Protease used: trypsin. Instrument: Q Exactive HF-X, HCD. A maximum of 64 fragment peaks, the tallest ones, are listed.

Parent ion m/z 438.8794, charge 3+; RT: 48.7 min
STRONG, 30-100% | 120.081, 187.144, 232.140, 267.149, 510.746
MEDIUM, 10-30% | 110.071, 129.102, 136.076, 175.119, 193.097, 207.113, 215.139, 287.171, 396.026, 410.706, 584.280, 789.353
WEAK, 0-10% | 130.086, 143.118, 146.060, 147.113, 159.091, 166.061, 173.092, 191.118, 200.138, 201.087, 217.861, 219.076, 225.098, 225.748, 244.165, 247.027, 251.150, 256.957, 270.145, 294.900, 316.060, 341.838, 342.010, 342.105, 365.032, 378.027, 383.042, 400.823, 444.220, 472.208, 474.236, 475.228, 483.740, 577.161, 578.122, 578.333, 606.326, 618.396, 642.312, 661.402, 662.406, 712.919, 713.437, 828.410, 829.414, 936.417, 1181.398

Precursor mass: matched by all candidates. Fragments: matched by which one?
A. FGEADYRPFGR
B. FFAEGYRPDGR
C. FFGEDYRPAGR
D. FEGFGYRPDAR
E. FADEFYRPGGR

Candidate B: FFAEGYRPDGR. b and y ions that find a matching peak: 4 for A, 7 for B, 4 for C, 2 for D and 3 for E.

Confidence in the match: confident
Labelled peaks: imm(F) at 120.081 | imm(Y) at 136.076 | internal AE-CO at 173.092 | y1 at 175.119 | internal AE at 201.087 | y2 at 232.140 | a2 at 267.149 | y7++ at 410.706 | y4 at 444.220 | y8++ at 475.228 | y9++ at 510.746 | y10++ at 584.280